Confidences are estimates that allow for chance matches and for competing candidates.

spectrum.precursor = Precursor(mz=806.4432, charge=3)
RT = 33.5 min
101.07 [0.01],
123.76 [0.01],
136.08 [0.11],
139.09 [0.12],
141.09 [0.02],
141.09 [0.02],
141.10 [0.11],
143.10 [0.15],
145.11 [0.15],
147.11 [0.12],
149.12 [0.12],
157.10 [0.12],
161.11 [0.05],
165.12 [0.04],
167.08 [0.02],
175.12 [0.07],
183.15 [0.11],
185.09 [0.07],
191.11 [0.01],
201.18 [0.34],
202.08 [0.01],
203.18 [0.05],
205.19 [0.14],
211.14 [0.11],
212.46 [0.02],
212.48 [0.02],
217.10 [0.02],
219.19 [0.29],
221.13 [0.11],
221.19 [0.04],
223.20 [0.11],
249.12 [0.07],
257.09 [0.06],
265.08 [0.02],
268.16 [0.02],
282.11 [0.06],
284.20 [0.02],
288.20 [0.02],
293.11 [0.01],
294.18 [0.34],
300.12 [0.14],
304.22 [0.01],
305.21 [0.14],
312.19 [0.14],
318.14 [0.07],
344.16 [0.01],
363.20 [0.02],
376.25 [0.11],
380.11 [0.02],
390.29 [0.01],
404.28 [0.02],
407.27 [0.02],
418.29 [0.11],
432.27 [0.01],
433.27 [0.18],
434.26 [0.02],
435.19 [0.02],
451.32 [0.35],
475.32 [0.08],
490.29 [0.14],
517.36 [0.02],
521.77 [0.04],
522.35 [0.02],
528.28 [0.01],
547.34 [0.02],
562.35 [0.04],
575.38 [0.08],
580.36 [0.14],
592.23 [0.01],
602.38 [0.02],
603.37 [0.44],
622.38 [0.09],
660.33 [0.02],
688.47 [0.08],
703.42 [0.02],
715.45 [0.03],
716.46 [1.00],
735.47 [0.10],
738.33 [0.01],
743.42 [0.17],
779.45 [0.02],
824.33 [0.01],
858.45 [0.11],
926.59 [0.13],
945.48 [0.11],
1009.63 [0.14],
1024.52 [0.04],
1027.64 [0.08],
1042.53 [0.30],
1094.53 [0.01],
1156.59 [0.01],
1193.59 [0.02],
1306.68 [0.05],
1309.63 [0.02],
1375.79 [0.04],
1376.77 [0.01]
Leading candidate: [+304.2054]-QGLLPLTFSNPSDYEK[+304.2054]
Estimated confidence: secure, 99%
Modified residues: an iTRAQ 8-plex tag on the N-terminus and an iTRAQ 8-plex tag on K16; Theoretical neutral mass: 2416.3099 Da; Error: -0.9 ppm; Intensity explained: 62%; Backbone bonds with an ion: 13 of 15; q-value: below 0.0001; Observed mass: 2416.308 Da; Order not fixed by the main ion series: P5-L6, F8-S9
Identified fragments: 716.46 [b4] | 603.37 [b3] | 451.32 [y1] | 294.18 [PLT-H2O internal] | 1042.53 [y6] | 433.27 [b1] | 743.42 [y3] | 305.21 [tag ion] | 1009.63 [b7-H2O] | 580.36 [y2] | 312.19 [PLT internal] | 300.12 [PSD internal] | 490.29 [b2] | 926.59 [b6] | 157.10 [PS-CO internal] | 211.14 [LP internal] | 136.08 [imm Y] | 183.15 [LP-CO internal] | 221.13 [TF-CO internal] | 858.45 [y4] | 945.48 [y5] | 575.38 [a3] | 1027.64 [b7] | 688.47 [a4] | 185.09 [PS internal] | 249.12 [TF internal] | 282.11 [PSD-H2O internal] | 1024.52 [y6-H2O] | 562.35 [y2-H2O] | 1375.79 [b10] | 521.77 [y6^2+] | 167.08 [PS-H2O internal] | 660.33 [PLTFSN internal] | 1156.59 [y7] | 293.11 [YE internal] | 101.07 [imm Q] | 202.08 [SN internal]

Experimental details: Biological source: Acanthochromis polyacanthus. The sample: material: whole brain; time: juvenile, 5 weeks old; extract: protein, tryptic peptides, SCX fractionated; mixed channels: control and elevated CO2 (short-term, long-term, inter-generational) for sensitive and tolerant parental phenotypes. The digest was prepared with trypsin. Data were collected on Q Exactive HF.